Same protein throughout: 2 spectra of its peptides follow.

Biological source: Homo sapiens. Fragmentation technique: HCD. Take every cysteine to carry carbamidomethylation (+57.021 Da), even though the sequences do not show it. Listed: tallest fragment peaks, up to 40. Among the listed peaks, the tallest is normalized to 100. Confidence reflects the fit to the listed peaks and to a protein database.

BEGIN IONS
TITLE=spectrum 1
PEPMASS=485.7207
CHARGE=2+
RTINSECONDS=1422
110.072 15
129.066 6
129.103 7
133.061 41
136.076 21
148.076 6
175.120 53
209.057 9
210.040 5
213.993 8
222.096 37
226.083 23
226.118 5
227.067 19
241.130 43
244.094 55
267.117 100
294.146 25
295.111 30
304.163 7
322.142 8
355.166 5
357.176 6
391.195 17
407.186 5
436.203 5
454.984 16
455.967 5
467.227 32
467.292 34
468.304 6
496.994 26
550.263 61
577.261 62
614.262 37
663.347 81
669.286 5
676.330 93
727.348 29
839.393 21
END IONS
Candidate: MYVGESER
Conf.: probable
Ions assigned:
| m/z | ion |
|---|---|
| 136.076 | imm. Y |
| 175.120 | y1 |
| 267.117 | a2 |
| 295.111 | b2 |
| 304.163 | y2 |
| 391.195 | y3 |
| 577.261 | y5 |
| 676.330 | y6 |
| 839.393 | y7 |

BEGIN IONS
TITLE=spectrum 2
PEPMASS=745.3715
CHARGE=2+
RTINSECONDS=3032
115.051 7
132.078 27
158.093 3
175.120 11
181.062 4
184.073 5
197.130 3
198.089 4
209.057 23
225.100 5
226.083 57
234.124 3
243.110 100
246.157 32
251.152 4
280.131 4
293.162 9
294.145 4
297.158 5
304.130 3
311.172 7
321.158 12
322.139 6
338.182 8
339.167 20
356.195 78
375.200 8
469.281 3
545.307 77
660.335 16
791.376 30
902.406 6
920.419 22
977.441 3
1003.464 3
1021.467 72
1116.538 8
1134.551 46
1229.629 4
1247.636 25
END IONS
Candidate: NQLLTEMDGLEAR
Conf.: secure
Ions assigned:
| m/z | ion |
|---|---|
| 158.093 | y1-NH3 |
| 175.120 | y1 |
| 225.100 | b2-H2O |
| 226.083 | b2-NH3 |
| 243.110 | b2 |
| 246.157 | y2 |
| 338.182 | b3-H2O |
| 339.167 | b3-NH3 |
| 356.195 | b3 |
| 375.200 | y3 |
| 469.281 | b4 |
| 545.307 | y5 |
| 660.335 | y6 |
| 791.376 | y7 |
| 902.406 | y8-H2O |
| 920.419 | y8 |
| 1003.464 | y9-H2O |
| 1021.467 | y9 |
| 1116.538 | y10-H2O |
| 1134.551 | y10 |
| 1229.629 | y11-H2O |
| 1247.636 | y11 |

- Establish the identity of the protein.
  Nuclear valosin-containing protein-like (NVL, O15381).

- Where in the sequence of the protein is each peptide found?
  MYVGESER (654-661), NQLLTEMDGLEAR (703-715).

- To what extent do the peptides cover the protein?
  A total of 21 of 856 residues (2%).